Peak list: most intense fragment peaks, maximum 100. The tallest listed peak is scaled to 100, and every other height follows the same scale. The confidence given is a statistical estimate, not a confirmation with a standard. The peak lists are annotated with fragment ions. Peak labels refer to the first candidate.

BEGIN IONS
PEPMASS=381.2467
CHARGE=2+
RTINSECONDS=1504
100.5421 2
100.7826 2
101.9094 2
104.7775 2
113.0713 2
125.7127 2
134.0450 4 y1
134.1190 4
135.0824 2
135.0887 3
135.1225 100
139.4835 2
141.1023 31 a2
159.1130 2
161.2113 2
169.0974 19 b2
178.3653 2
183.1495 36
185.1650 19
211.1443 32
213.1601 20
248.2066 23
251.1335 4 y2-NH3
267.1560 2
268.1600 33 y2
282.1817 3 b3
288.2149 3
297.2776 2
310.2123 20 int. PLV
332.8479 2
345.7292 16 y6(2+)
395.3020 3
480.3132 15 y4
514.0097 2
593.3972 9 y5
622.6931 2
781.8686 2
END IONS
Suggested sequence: APLVLK(+6)D
Estimated probability: 99%
Formula: C29[13C]6H62N8O10; Calculated mass: 760.4790 Da; Explained intensity: 36%; Cleavages seen: 5 of 6; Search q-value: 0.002; Species: Mus musculus; Stretches of unproven order: V4-L5

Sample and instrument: Material from Mus musculus was analysed. Recorded for this sample: treatment: germ-free. enzyme=trypsin. Fragmentation mode: HCD.